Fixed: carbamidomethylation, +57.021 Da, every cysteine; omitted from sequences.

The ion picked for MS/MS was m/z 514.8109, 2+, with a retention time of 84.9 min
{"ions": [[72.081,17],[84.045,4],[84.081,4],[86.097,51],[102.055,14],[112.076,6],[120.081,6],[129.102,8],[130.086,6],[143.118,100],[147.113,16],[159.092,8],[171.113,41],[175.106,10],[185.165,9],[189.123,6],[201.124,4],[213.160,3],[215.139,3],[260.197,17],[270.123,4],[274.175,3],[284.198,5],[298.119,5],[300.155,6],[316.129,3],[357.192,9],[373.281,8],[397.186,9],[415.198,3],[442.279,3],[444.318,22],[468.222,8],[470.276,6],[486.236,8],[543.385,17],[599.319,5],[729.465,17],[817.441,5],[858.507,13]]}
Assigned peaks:
  147.11 y(1) +K
  260.20 y(2) +L
  543.39 y(5) +LIG
  486.24 b(4)
  599.32 b(5) +L
  300.16 b(5)++
  129.10 y(1)-H2O
  130.09 y(1)-NH3
  468.22 b(4)-H2O
  284.20 int. LIG
  72.08 imm(V)
  84.08 imm(K-NH3)
  86.10 imm(L/I)
Best hit: RDDVLIGLK - about even; alternatively (+26.02)-SFGPAIIIGK - less likely; alternatively GIQNKDILK - less likely
The fragments do not clearly separate these candidates.
Neutral mass: 1027.607 Da

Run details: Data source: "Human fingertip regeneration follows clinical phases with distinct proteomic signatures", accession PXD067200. Origin (species): Homo sapiens. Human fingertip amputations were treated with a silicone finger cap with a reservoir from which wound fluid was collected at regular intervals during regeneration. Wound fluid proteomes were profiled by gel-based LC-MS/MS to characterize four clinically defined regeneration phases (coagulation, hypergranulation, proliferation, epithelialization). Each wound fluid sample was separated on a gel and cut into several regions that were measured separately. Sample details: material: wound fluid; clinical group: fingertip amputation wound; treatment: silicone finger cap. Proteins were proteolysed with trypsin. Instrument of acquisition: Q Exactive HF.